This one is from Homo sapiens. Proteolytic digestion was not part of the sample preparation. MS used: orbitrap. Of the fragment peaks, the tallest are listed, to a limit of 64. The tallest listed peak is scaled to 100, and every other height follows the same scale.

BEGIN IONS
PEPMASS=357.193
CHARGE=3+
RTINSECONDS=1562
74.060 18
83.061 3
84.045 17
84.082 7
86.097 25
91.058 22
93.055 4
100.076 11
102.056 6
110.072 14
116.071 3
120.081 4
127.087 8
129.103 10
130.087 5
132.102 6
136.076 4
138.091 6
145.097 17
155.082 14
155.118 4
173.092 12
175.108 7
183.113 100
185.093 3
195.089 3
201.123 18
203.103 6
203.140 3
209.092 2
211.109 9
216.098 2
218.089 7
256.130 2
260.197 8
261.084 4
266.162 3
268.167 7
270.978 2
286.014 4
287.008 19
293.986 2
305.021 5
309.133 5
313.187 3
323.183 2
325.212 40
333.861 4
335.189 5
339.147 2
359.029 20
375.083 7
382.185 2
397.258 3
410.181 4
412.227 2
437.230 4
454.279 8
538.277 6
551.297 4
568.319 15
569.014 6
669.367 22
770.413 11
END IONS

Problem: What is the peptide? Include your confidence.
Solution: EVATTNGHKL [confident, 99%]

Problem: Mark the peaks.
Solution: T immonium (74.060), E-H2O immonium (84.045), K-NH3 immonium (84.082), L/I immonium (86.097), a1 (102.056), H immonium (110.072), y1 (132.102), a2 (201.123), b2-H2O (211.109), y2 (260.197), NGH internal (309.133), GHK internal (323.183), y6++ (335.189), y3 (397.258), TNGH internal (410.181), y8-H2O++ (412.227), y4 (454.279), y5-NH3 (551.297), y5 (568.319), y6 (669.367), y7 (770.413)

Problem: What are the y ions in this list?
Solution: y1, y2, y3, y4, y5, y6 and y7.